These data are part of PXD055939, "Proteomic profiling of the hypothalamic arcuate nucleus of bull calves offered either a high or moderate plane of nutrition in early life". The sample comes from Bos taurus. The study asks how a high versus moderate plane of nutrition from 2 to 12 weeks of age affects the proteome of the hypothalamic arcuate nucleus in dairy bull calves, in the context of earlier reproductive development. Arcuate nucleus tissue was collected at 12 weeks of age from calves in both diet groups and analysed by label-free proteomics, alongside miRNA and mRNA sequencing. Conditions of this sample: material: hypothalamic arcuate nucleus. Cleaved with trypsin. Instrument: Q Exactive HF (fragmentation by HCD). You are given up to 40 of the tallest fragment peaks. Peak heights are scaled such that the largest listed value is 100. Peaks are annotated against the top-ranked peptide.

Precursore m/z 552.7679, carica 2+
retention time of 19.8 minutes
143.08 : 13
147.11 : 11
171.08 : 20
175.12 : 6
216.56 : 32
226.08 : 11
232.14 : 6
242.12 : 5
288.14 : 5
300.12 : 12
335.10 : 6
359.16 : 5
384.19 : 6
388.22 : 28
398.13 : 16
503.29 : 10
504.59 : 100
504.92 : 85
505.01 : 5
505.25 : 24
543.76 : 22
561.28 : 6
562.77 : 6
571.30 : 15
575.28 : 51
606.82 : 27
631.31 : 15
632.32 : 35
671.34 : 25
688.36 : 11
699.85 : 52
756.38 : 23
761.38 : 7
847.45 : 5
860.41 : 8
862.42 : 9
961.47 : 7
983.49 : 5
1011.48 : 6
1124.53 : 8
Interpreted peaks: 175.12 (y1 +R) | 232.14 (y2 +G) | 503.29 (y5 +SAI) | 761.38 (y7 +EE) | 862.42 (y8 +T) | 226.08 (b2-NH3) | 543.76 (prec-H2O^2)
Proposed sequence: QNTEESAIGR (probable, 90%)
Elemental formula: C43H73N15O19 | Calculated mass: 1103.5207 Da | Precursor mass error: +0.5 ppm | Bonds covered: 5 of 9 | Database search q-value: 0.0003 | Organism: Bos taurus | Order not shown by the fragments: Q1-N2, S6-I8